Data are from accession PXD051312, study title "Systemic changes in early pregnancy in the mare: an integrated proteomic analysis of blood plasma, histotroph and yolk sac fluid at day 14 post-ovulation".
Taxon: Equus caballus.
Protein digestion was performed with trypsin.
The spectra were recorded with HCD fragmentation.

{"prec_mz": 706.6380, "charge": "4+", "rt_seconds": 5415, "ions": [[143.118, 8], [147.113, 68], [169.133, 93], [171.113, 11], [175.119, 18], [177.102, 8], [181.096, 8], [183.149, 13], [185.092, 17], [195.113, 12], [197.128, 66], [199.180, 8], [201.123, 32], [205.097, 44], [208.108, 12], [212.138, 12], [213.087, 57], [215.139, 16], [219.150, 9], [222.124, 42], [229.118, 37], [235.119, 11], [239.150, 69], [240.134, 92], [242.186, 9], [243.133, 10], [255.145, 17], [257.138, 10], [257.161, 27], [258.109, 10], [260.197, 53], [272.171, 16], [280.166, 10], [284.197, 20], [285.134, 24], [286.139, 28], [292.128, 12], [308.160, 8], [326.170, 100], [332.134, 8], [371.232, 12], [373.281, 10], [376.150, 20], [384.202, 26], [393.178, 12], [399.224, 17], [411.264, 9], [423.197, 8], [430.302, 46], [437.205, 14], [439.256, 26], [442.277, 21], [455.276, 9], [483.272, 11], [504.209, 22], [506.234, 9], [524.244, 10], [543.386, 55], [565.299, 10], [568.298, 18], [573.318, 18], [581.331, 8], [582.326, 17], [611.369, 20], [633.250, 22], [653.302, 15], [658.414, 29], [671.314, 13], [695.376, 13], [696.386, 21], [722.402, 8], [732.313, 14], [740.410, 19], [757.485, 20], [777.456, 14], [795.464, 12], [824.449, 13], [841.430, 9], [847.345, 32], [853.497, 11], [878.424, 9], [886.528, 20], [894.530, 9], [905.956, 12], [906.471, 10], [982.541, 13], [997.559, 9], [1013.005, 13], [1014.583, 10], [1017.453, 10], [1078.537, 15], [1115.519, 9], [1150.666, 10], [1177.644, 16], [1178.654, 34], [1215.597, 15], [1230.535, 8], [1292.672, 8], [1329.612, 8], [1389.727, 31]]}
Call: KQPVEIEKVVFHPDYQEVDIGLIK, probability 99%
Calculated monoisotopic mass: 2822.5218 Da | Mass error: +0.4 ppm | Cleavages seen: 15 of 23 | Protein match: Haptoglobin (LOC100067869, F6XWM5) | Measured neutral mass: 2822.523 Da | Order not fixed by the main ion series: K1-Q2, P3-E5, I6-E7, K8-H12
Marked peaks:
147.113,y1
239.150,b2-18
240.134,b2-17
242.186,y2-18
257.161,b2
260.197,y2
284.197,int IGL
286.139,int DIG
308.160,int PVE-18
326.170,int PVE
371.232,int IEK
373.281,y3
376.150,int PDY
384.202,int VFH
399.224,int DIGL
430.302,y4
439.256,int PVEI
483.272,int VVFH
504.209,int PDYQ
543.386,y5
565.299,b5-17
568.298,int PVEIE
582.326,b5
633.250,int PDYQE
658.414,y6
757.485,y7
824.449,b7
886.528,y8
997.559,y9-17
1014.583,y9
1177.644,y10
1292.672,y11
1389.727,y12